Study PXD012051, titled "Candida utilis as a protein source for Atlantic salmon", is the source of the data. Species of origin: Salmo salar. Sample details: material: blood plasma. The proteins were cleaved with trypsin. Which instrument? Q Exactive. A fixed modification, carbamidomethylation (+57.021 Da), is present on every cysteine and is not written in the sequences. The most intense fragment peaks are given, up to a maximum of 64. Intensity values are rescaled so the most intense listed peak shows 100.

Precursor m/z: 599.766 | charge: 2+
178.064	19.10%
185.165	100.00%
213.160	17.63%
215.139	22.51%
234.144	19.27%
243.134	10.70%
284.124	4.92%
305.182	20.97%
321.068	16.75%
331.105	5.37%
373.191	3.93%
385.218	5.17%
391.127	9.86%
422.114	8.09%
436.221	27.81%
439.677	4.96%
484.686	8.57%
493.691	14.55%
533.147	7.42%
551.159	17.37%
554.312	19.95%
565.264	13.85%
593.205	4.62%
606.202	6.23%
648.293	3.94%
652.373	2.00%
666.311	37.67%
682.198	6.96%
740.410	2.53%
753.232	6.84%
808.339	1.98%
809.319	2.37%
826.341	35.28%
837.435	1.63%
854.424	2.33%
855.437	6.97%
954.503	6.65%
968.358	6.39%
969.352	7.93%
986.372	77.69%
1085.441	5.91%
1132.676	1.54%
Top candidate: LVCCTEMASK
How sure: 99%
Modifications: only the fixed ones
Chemical formula: C47H83N13O17S3
Monoisotopic mass: 1197.5192 Da
Cleavages seen: 8 of 9
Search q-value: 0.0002
Observed mass: 1197.517 Da
Residues whose order the peaks leave open: S9-K10
Assignments: 185.165: a2, 213.160: b2, 234.144: y2, 305.182: y3, 321.068: internal CC, 373.191: b3, 391.127: internal CTE, 422.114: internal CCT, 436.221: y4, 484.686: y8-H2O++, 493.691: y8++, 551.159: internal CCTE, 565.264: y5, 666.311: y6, 808.339: y7-H2O, 809.319: y7-NH3, 826.341: y7, 968.358: y8-H2O, 969.352: y8-NH3, 986.372: y8, 1085.441: y9